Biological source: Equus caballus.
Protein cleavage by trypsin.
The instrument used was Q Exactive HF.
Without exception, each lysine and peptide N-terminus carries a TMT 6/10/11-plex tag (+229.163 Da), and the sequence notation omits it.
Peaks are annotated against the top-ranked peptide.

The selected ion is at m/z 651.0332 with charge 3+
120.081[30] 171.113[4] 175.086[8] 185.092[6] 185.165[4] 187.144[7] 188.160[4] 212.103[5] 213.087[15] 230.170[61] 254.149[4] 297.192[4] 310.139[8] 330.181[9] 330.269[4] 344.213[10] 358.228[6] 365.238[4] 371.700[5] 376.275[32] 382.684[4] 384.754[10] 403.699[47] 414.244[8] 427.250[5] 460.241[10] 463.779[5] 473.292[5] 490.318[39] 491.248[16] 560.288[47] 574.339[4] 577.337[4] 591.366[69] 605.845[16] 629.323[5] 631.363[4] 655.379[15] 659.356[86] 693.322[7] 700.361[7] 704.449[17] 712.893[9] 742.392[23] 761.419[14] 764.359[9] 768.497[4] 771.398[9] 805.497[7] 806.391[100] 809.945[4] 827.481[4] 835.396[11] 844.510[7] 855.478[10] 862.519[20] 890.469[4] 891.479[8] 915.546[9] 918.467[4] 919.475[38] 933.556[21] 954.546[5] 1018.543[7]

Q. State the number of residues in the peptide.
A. A total of 14 residues.

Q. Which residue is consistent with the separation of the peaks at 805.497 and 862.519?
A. The residue mass of glycine (G) is 57.021, which matches the gap of 57.022.

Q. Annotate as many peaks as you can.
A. 376.275 is y1 | 490.318 is y2 | 591.366 is y3 | 704.449 is y4 | 805.497 is y5 | 862.519 is y6 | 933.556 is y7 | 358.228 is b1 | 560.288 is b3 | 659.356 is b4 | 806.391 is b5 | 919.475 is b6 | 1018.543 is b7 | 473.292 is y2-NH3 | 574.339 is y3-NH3 | 344.213 is y4-NH3++ | 844.510 is y6-H2O | 915.546 is y7-H2O | 427.250 is b2-H2O | 742.392 is b5-CH4SO | 855.478 is b6-CH4SO | 954.546 is b7-CH4SO | 631.363 is a4 | 891.479 is a6 | 171.113 is internal-VA | 230.170 is tag ion

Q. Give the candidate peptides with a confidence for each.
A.
#1 QSDVM(+15.99)IVAGTLTNK (0.99)

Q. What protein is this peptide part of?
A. NADH dehydrogenase [ubiquinone] iron-sulfur protein 7, mitochondrial (NDUFS7, F7D489), residues 119 to 132.